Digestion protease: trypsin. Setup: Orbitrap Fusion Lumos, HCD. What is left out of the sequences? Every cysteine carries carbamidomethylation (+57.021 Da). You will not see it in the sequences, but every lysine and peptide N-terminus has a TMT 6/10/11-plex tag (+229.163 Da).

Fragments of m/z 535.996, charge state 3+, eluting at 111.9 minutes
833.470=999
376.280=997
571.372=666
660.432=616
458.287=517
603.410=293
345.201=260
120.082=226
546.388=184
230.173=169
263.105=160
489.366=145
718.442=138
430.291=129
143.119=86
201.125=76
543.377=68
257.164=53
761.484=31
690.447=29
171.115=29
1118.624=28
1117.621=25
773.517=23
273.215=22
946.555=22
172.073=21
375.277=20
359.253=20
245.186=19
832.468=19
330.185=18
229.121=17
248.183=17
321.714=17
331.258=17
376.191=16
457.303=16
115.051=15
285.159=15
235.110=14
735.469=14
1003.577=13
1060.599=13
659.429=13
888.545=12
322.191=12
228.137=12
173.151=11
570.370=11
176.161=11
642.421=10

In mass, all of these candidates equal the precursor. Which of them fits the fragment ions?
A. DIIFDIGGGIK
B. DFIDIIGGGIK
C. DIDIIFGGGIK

Option: A; peptide: DIIFDIGGGIK. Count the b and y ions that match: 17 for A, 13 for B and 12 for C.

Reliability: 0.99
What each peak is: int. GG 115.051, Imm-F 120.082, int. IG-CO 143.119, int. IG 171.115, int. GGG 172.073, int. DI-CO 201.125, int. IGG 228.137, int. DI 229.121, cleaved tag 230.173, int. FD-CO 235.110, y2^2 245.186, int. FD 263.105, int. IGGG 285.159, b1 345.201, y1-NH3 359.253, int. IFD 376.191, y1 376.280, a2 430.291, b2 458.287, y2 489.366, a3 543.377, y3 546.388, b3 571.372, y4 603.410, y5 660.432, a4 690.447, b4 718.442, y6 773.517, b5 833.470, y7 888.545, b6 946.555, b7 1003.577, b8 1060.599, b9 1117.621, b9+i 1118.624